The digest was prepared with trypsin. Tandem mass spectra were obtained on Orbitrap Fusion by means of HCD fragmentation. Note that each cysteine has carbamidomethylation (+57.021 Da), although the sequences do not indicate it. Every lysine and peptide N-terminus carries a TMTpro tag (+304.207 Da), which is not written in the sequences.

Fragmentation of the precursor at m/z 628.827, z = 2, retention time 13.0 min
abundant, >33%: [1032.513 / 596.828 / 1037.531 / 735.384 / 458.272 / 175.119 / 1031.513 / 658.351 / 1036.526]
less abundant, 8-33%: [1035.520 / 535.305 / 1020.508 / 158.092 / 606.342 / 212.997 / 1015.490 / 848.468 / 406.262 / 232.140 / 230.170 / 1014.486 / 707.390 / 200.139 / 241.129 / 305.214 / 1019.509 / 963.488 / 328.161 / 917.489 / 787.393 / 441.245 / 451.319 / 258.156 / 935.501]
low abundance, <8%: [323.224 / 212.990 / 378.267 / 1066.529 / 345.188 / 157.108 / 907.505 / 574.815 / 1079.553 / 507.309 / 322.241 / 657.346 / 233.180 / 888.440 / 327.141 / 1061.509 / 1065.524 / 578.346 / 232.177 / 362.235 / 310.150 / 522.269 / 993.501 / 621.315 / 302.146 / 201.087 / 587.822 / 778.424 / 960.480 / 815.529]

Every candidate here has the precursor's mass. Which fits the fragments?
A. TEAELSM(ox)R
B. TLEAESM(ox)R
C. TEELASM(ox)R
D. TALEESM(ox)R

TEAELSM(ox)R, listed as A. b and y ions with a match: 8 for A, 4 for B, 5 for C and 4 for D.

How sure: 0.99
Fragment matches: 596.828 = precursor-CH4SO²⁺; 735.384 = b4; 458.272 = y4-CH4SO; 175.119 = y1; 658.351 = y6-CH4SO; 535.305 = b2; 158.092 = y1-NH3; 606.342 = b3; 848.468 = b5; 406.262 = b1; 707.390 = a4; 305.214 = whole tag; 917.489 = b6-H2O; 787.393 = y7-CH4SO; 258.156 = y2-CH4SO; 935.501 = b6; 378.267 = a1; 345.188 = y3-CH4SO; 157.108 = y1-H2O; 907.505 = a6; 507.309 = a2; 578.346 = a3; 522.269 = y4